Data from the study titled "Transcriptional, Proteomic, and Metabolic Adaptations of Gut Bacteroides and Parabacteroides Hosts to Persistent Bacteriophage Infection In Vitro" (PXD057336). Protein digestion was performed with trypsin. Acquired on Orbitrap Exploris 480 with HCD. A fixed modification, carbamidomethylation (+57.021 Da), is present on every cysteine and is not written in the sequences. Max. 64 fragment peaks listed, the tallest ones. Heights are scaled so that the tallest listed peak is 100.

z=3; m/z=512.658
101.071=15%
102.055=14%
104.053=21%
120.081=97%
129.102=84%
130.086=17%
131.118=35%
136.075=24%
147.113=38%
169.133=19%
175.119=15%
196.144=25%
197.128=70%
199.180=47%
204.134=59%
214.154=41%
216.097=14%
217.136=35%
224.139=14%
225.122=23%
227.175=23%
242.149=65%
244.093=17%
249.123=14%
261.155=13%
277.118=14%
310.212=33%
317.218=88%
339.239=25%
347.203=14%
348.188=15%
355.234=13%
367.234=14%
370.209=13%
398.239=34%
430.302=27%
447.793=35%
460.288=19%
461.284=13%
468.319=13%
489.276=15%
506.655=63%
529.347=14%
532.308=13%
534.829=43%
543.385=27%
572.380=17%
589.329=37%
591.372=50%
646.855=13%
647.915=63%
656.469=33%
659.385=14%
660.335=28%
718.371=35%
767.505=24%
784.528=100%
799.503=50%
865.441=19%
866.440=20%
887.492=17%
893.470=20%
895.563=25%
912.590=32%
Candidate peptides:
1) QILLARPIVALSNK: 99%
Modifications: none
Molecular formula: C70H126N20O18
Calculated monoisotopic mass: 1534.9559 Da
Share of listed intensity explained: 32%
Bonds covered: 7 of 13
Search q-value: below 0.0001
Measured neutral mass: 1534.952 Da
Fragment ions: 147.113 = y1, 261.155 = y2, 348.188 = y3, 532.308 = y5, 534.829 = y10^2+, 591.372 = y11^2+, 647.915 = y12^2+, 242.149 = b2, 355.234 = b3, 468.319 = b4, 129.102 = y1-18, 130.086 = y1-17, 224.139 = b2-18, 225.122 = b2-17, 529.347 = b10-18^2+, 101.071 = a1, 214.154 = a2, 506.655 = prec-18^3+, 310.212 = internal-PIV